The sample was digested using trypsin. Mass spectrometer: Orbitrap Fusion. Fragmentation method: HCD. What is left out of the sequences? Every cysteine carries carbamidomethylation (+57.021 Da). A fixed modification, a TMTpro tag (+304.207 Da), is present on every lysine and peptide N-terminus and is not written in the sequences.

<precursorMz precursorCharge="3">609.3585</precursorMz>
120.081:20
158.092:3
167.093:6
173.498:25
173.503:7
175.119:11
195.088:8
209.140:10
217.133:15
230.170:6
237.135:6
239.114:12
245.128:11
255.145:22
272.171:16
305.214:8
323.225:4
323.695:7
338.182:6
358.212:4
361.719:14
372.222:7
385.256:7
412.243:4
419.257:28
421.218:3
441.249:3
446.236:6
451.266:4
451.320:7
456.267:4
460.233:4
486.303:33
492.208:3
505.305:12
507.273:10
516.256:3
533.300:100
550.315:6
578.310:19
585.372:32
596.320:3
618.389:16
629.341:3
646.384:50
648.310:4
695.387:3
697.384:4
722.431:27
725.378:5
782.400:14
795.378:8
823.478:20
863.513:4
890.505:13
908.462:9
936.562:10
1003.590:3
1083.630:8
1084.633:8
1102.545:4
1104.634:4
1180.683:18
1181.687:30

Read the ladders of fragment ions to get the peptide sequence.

The 3+ precursor ion, m/z 609.3585, has neutral mass 1825.054 Da.

Start at 19.018 (water plus a proton) and follow the y series from the C-terminus:
y1 175.119: +156.101 = R
y2 272.171: +97.052 = P
y3 385.256: +113.085 = L/I
y4 486.303: +101.047 = T
y5 585.372: +99.069 = V
y6 722.431: +137.059 = H
y7 823.478: +101.047 = T
y8 936.562: +113.084 = L/I
y9 1083.630: +147.068 = F
y10 1180.683: +97.053 = P
From the last y ion up to MH+: 645.38 = an open gap

b series | from N-terminus | start H+ (1.007):
b1 419.257: +418.250 = N with the terminal +304.21
b2 533.300: +114.043 = N
b3 646.384: +113.084 = L/I
b5 890.505: +244.121 = possibly F + P, or L/I + M
b6 1003.590: +113.085 = L/I
b7 1104.634: +101.044 = T

This spectrum was matched to NNLPFLTHVTLPR, which has a computed mass of 1825.053 Da. These steps cannot tell L from I.

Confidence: 99%
Fragment ions: Imm-F = 120.081; y1-NH3 = 158.092; y1 = 175.119; internal-HV-CO = 209.140; internal-PF-CO = 217.133; internal-HV = 237.135; internal-TH = 239.114; internal-PF = 245.128; y2-NH3 = 255.145; y2 = 272.171; cleaved tag = 305.214; internal-THV = 338.182; internal-LPF = 358.212; y6 2+ = 361.719; y3 = 385.256; y7 2+ = 412.243; b1 = 419.257; internal-LTHV = 451.266; y4 = 486.303; a2 = 505.305; b2 = 533.300; y5 = 585.372; internal-PFLTH = 596.320; a3 = 618.389; b3 = 646.384; internal-PFLTHV = 695.387; y6 = 722.431; y7 = 823.478; b5 = 890.505; y8 = 936.562; b6 = 1003.590; y9 = 1083.630; y9 isotope = 1084.633; b7 = 1104.634; y10 = 1180.683